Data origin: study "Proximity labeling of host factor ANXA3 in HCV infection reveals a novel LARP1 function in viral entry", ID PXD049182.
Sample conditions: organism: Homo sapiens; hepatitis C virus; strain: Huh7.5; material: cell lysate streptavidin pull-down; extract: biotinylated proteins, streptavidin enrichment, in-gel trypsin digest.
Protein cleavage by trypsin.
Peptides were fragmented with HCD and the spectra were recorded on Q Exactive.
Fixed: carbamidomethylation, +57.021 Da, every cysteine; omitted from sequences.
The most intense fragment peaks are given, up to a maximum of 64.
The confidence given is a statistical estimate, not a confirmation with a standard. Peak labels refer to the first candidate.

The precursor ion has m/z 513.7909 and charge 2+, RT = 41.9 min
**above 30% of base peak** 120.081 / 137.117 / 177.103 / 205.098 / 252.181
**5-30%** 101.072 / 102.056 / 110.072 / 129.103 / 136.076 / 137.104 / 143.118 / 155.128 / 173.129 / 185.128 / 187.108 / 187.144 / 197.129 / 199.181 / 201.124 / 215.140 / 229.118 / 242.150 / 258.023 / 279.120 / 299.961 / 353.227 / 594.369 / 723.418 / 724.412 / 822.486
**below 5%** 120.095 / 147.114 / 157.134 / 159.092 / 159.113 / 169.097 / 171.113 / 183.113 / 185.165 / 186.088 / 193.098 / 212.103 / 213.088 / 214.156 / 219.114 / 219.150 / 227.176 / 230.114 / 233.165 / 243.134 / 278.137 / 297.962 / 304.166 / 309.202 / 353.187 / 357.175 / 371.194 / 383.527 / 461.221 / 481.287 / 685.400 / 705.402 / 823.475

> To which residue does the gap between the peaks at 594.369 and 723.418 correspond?
Here the gap is 129.049, a match for glutamate (E) with its residue mass of 129.043.

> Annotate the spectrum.
155.128 [y1 +K(+8)], 252.181 [y2 +P], 353.227 [y3 +T], 481.287 [y4 +Q], 594.369 [y5 +I], 723.418 [y6 +E], 822.486 [y7 +V], 205.098 [b2 +GF], 304.166 [b3 +V], 137.117 [y1-H2O], 705.402 [y6-H2O], 177.103 [a2], 201.124 [internal VE-CO], 212.103 [internal QT-H2O], 214.156 [internal IQ-CO], 215.140 [internal EI-CO], 229.118 [internal VE], 230.114 [internal QT], 242.150 [internal IQ], 243.134 [internal EI], 371.194 [internal EIQ], 101.072 [immonium Q], 102.056 [immonium E], 120.081 [immonium F]

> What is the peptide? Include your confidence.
{"GFVEIQTPK(+8)": "99%"}

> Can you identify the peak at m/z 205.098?
The annotation at m/z 205.098 is b2, which stands for the first 2 residues (GF), charge 1+.

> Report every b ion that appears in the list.
b2 and b3.